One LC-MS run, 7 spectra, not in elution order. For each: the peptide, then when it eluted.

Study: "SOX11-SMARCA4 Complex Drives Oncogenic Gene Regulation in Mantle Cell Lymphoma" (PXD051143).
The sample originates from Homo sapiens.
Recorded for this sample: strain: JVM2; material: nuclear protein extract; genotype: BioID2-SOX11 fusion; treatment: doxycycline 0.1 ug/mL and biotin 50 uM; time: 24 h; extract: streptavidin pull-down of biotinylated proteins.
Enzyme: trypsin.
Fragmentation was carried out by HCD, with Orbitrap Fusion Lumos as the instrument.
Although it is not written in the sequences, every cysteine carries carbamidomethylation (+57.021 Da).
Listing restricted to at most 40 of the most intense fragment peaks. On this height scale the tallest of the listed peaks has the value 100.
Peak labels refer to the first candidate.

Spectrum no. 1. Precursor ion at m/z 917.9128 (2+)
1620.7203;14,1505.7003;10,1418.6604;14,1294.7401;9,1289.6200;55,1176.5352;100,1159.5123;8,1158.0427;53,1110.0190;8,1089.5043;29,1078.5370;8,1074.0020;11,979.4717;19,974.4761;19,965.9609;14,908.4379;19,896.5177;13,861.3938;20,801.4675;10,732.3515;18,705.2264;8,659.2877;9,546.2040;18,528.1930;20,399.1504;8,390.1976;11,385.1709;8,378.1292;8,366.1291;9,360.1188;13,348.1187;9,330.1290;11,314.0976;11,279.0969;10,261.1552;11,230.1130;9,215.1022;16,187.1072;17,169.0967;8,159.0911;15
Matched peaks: 261.1552 is y2 | 390.1976 is y3 | 732.3515 is y6 | 861.3938 is y7 | 974.4761 is y8 | 1089.5043 is y9 | 1176.5352 is y10 | 1289.6200 is y11 | 1418.6604 is y12 | 1505.7003 is y13 | 1620.7203 is y14 | 215.1022 is b2 | 330.1290 is b3 | 546.2040 is b5 | 659.2877 is b6 | 1159.5123 is y10-NH3 | 399.1504 is b4-H2O | 528.1930 is b5-H2O | 187.1072 is a2
First choice: DVDSEISDLENEVENK
Est. probability: 0.99
Elution time: 77.9 minutes

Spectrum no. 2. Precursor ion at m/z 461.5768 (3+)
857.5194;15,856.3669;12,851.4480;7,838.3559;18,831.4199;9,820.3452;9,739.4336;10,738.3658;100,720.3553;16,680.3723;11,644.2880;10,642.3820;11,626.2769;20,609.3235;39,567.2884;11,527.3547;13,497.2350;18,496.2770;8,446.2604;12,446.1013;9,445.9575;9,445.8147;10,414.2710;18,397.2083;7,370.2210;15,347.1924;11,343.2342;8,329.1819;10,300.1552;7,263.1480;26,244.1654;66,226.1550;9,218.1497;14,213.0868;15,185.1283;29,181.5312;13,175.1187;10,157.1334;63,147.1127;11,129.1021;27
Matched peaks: 147.1127 is y1 | 244.1654 is y2 | 343.2342 is y3 | 414.2710 is y4 | 527.3547 is y5 | 642.3820 is y6 | 739.4336 is y7 | 370.2210 is y7(2+) | 329.1819 is b3 | 644.2880 is b6 | 856.3669 is b8 | 129.1021 is y1-H2O | 226.1550 is y2-H2O | 851.4480 is y8-NH3 | 497.2350 is b5-H2O | 626.2769 is b6-H2O | 838.3559 is b8-H2O | 300.1552 is internal DIA | 397.2083 is internal PDIA | 496.2770 is internal PDIAV
First choice: EAKGEEPDIAVPK
Est. probability: 0.99
Looks chimeric with: ALEYVEAK (2+), giving 185.1283 is b2 | 218.1497 is y2 | 347.1924 is y3 | 446.2604 is y4 | 609.3235 is y5 | 738.3658 is y6
Elution time: 20.4 minutes

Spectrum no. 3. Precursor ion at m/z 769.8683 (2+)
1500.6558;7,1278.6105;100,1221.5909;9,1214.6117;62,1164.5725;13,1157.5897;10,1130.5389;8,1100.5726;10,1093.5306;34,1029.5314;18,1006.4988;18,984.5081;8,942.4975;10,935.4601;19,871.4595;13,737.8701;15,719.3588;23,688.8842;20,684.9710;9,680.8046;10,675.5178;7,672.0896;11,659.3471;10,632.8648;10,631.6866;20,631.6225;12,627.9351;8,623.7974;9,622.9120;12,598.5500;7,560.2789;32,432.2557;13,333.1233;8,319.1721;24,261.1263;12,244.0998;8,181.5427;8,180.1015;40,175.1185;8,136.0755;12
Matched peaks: 175.1185 is y1 | 319.1721 is y3 | 432.2557 is y4 | 935.4601 is y8 | 1006.4988 is y9 | 1093.5306 is y10 | 1164.5725 is y11 | 1221.5909 is y12 | 1278.6105 is y13 | 261.1263 is b2 | 871.4595 is y8-CH4SO | 942.4975 is y9-CH4SO | 1029.5314 is y10-CH4SO | 1100.5726 is y11-CH4SO | 1157.5897 is y12-CH4SO | 1214.6117 is y13-CH4SO | 737.8701 is p-CH4SO(2+) | 333.1233 is internal M(+15.99)GGA
First choice: IM(+15.99)GGASANEM(+15.99)LLSGR
Est. probability: 0.99
Elution time: 27.4 minutes

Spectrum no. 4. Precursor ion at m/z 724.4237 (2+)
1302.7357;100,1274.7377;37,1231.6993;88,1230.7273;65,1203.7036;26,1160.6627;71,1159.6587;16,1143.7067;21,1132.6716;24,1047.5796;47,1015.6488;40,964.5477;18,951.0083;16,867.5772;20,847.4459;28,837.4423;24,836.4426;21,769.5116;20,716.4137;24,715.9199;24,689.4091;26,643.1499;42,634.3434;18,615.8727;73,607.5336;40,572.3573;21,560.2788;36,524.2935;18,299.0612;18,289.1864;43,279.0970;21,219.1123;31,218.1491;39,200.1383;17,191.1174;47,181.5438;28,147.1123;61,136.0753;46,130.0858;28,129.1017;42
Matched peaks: 147.1123 is y1 | 218.1491 is y2 | 289.1864 is y3 | 867.5772 is y8 | 219.1123 is b2 | 836.4426 is b7 | 1159.6587 is b10 | 129.1017 is y1-H2O | 130.0858 is y1-NH3 | 200.1383 is y2-H2O | 191.1174 is a2
First choice: AFSQFVRPLIAAK
Est. probability: 0.99
Elution time: 49.8 minutes

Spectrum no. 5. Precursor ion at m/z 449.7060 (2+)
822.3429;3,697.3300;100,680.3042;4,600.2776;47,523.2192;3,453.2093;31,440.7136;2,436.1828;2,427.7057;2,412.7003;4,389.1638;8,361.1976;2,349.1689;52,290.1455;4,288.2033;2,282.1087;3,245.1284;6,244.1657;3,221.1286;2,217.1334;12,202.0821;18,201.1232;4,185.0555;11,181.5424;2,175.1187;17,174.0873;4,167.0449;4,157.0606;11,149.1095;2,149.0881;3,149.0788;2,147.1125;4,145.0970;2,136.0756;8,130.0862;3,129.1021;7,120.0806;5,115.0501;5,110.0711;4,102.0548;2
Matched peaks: 175.1187 is y1 | 290.1455 is y2 | 453.2093 is y3 | 600.2776 is y4 | 697.3300 is y5 | 349.1689 is y5(2+) | 202.0821 is b2 | 436.1828 is y3-NH3 | 680.3042 is y5-NH3 | 185.0555 is b2-NH3 | 282.1087 is b3-NH3 | 174.0873 is a2 | 217.1334 is internal PF-CO | 245.1284 is internal PF | 523.2192 is internal PFYD | 120.0806 is imm F | 136.0756 is imm Y
First choice: SNPFYDR
Est. probability: 0.99
Elution time: 24.8 minutes

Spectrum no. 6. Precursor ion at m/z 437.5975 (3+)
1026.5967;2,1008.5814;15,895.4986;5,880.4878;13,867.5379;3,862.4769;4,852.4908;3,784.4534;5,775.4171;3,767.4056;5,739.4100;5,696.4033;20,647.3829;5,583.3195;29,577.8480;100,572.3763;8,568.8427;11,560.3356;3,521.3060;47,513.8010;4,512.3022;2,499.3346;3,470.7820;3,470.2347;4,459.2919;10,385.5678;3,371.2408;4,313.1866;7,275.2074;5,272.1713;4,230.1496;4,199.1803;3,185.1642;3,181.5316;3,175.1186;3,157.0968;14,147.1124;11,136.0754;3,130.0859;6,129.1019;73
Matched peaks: 147.1124 is y1 | 275.2074 is y2 | 459.2919 is y4 | 230.1496 is y4(2+) | 572.3763 is y5 | 784.4534 is y7 | 470.7820 is y8(2+) | 521.3060 is y9(2+) | 577.8480 is y10(2+) | 385.5678 is y10(3+) | 157.0968 is b2 | 739.4100 is b7 | 852.4908 is b8 | 130.0859 is y1-NH3 | 512.3022 is y9-H2O(2+) | 568.8427 is y10-H2O(2+) | 129.1019 is a2 | 313.1866 is internal PSK | 371.2408 is internal ITR | 470.2347 is internal TRPD
First choice: GVITRPDLPSKK
Est. probability: 0.99
Elution time: 14.6 minutes

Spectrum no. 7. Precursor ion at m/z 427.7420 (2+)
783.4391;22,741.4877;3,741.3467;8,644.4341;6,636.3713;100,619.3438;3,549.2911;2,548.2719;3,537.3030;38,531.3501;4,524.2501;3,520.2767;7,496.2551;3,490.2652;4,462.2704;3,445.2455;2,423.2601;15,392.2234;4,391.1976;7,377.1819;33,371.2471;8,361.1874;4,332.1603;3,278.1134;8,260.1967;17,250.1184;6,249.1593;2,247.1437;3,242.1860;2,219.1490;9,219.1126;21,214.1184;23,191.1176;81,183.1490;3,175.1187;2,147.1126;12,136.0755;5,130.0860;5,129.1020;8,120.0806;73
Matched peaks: 147.1126 is y1 | 260.1967 is y2 | 423.2601 is y3 | 537.3030 is y4 | 636.3713 is y5 | 783.4391 is y6 | 392.2234 is y6(2+) | 219.1126 is b2 | 129.1020 is y1-H2O | 130.0860 is y1-NH3 | 242.1860 is y2-H2O | 520.2767 is y4-NH3 | 619.3438 is y5-NH3 | 191.1176 is a2 | 214.1184 is internal VN | 219.1490 is internal FV-CO | 247.1437 is internal FV | 250.1184 is internal NY-CO | 278.1134 is internal NY | 361.1874 is internal FVN | 377.1819 is internal VNY | 391.1976 is internal NYL | 490.2652 is internal VNYL | 524.2501 is internal FVNY | 120.0806 is imm F | 136.0755 is imm Y
First choice: AFVNYLK
Est. probability: 0.99
Elution time: 38.6 minutes